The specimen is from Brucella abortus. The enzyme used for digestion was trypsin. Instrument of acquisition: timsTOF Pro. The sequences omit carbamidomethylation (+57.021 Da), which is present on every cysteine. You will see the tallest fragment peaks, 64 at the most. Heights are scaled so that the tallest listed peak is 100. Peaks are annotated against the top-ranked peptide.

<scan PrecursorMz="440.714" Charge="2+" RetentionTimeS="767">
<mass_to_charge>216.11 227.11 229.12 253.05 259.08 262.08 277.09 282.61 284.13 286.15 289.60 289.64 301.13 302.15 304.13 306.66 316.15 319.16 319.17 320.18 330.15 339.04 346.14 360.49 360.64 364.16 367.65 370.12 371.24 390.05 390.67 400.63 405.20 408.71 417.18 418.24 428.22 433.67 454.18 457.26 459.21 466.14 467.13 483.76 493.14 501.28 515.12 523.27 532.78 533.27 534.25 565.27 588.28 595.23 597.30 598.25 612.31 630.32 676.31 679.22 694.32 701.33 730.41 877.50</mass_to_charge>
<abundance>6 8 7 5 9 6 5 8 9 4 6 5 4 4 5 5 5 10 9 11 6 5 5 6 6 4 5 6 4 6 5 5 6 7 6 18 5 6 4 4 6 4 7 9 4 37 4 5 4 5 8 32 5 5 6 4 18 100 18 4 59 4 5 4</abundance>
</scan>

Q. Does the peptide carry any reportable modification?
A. Yes. To be listed: oxidation on M4.

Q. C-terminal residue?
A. Arginine, written R.

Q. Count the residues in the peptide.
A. The peptide is 8 residues long.

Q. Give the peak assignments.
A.
319.17  y3 +GSR
418.24  y4 +V
565.27  y5 +M(ox)
694.32  y6 +E
316.15  b3 +SVE
501.28  y5-64
630.32  y6-64
676.31  y6-18
408.71  parent-64(2+)

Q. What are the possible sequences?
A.
1) SVEM(ox)VGSR, probability 99%

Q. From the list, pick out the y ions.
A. y3, y4, y5 and y6.